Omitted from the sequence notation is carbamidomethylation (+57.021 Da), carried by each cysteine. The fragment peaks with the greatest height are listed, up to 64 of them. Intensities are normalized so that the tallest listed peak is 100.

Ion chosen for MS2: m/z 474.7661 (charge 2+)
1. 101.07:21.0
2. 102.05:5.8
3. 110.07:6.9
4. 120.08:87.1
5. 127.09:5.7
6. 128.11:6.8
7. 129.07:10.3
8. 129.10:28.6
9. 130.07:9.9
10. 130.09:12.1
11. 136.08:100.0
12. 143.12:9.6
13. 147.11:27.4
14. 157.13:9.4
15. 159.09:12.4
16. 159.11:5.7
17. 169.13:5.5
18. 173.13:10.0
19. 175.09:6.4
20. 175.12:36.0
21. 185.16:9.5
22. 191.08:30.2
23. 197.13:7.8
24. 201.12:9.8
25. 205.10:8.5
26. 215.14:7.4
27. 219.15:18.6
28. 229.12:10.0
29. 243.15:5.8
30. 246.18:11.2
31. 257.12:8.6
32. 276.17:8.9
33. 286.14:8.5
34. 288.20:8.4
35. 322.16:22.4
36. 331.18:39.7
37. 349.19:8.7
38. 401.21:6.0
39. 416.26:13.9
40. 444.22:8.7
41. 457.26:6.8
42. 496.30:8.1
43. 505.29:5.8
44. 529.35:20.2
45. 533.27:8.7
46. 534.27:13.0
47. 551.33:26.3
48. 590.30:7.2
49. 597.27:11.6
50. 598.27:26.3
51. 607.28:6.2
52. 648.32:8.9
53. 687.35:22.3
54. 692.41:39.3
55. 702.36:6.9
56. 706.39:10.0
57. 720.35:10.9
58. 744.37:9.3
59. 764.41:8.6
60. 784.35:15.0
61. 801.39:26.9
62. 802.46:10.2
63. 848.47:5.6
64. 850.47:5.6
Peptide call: AGQYLQLR, 99%
Modified residues: none | Chemical formula: C42H69N13O12 | Matched intensity: 27% | Neutral mass: 947.518 Da
Assignments:
101.07,a2
129.07,b2
136.08,imm(Y)
175.12,y1
257.12,b3
288.20,y2
416.26,y3
529.35,y4
533.27,b5
692.41,y5

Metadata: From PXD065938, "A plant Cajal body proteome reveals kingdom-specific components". Sample from Nicotiana benthamiana. Sample details: material: leaf nuclear fractions and isolated Cajal bodies; extract: fluorescence-activated sorted nuclei and particles, crosslink reversed; method: label-free, Orbitrap Exploris 480, top20 HCD; pooled peak list. The protease used was trypsin. Multiply charged fragments may be listed at their singly charged m/z, since the data were charge-deconvoluted.